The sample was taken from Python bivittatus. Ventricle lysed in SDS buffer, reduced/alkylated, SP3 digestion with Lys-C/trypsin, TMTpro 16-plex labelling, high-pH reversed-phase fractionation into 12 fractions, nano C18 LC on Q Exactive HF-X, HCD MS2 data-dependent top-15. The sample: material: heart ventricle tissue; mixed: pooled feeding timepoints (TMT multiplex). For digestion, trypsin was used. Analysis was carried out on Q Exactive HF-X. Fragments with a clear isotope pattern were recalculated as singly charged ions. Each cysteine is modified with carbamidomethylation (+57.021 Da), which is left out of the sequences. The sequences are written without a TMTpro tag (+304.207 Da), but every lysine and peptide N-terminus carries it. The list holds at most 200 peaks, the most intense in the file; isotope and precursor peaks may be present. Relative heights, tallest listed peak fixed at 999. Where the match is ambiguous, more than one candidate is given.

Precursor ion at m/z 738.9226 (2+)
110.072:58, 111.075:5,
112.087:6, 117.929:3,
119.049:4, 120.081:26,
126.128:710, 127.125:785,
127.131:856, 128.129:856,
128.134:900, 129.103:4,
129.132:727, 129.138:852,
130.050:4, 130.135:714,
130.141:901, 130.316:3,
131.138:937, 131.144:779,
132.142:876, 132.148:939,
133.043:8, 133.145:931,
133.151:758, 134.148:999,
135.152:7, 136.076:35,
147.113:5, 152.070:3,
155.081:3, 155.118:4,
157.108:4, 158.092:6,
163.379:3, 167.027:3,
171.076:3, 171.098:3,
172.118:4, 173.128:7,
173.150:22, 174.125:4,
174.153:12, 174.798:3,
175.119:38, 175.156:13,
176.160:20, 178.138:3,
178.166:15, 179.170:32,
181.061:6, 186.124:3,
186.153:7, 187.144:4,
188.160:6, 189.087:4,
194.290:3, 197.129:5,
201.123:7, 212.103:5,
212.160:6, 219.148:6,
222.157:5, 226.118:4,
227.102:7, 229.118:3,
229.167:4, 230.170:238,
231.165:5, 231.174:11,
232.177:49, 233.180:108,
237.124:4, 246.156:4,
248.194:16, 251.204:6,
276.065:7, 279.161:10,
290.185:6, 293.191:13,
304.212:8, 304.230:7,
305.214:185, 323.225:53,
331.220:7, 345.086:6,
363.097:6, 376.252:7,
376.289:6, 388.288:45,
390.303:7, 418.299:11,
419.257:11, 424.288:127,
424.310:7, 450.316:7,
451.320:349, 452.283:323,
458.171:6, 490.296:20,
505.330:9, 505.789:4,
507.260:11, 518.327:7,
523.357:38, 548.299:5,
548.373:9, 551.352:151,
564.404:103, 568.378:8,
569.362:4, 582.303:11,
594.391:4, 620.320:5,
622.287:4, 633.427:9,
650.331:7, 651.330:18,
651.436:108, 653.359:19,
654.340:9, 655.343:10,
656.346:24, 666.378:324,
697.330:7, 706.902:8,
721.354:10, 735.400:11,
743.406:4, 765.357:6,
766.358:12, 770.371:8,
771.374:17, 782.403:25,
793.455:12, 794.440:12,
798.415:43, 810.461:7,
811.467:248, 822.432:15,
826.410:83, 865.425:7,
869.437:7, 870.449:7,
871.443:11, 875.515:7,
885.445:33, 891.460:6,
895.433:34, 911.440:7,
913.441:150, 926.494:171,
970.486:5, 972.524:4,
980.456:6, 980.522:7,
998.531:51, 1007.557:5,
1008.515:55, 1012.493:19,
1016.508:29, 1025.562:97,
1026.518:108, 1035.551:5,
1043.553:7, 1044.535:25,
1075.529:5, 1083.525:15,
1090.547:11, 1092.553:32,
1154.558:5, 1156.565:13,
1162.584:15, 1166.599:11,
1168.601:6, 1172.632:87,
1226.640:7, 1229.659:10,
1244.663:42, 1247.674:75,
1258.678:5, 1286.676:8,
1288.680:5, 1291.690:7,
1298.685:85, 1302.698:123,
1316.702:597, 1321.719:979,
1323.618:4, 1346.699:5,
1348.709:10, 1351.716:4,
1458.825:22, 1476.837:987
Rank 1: FVDCSLK - confident
Chemical formula: C54[13C]14H111N11[15N]4O18S
Monoisotopic mass: 1475.8303 Da
Matched intensity: 82%
Bonds covered: 6 of 6
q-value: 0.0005
Protein match: Kelch-like protein 41 (KLHL41, A0A9F2N2A7)
Location: 32-38
Observed mass: 1475.831 Da
Residues the ladder does not order: none
Peak labels: y1 +K = 451.320, y2 +L = 564.404, y3 +S = 651.436, y4 +C = 811.467, y5 +D = 926.494, y6 +V = 1025.562, b1 +F = 452.283, b2 +V = 551.352, b3 +D = 666.378, b4 +C = 826.410, b5 +S = 913.441, b6 +L = 1026.518, y3-H2O = 633.427, y4-H2O = 793.455, y4-NH3 = 794.440, y6-H2O = 1007.557, b5-H2O = 895.433, b6-H2O = 1008.515, a1 = 424.288, a2 = 523.357, a4 = 798.415, a5 = 885.445, a6 = 998.531, precursor = 1476.837, internal DCS-H2O = 345.086, internal DCS = 363.097, imm. F = 120.081, imm. C(cam) = 133.043, tag ion = 305.214, reporter ion = 126.128, reporter ion = 127.125, reporter ion = 127.131, reporter ion = 128.129, reporter ion = 128.134, reporter ion = 129.132, reporter ion = 129.138, reporter ion = 130.135, reporter ion = 130.141, reporter ion = 131.138, reporter ion = 131.144, reporter ion = 132.142, reporter ion = 132.148, reporter ion = 133.145, reporter ion = 133.151, reporter ion = 134.148, reporter ion = 135.152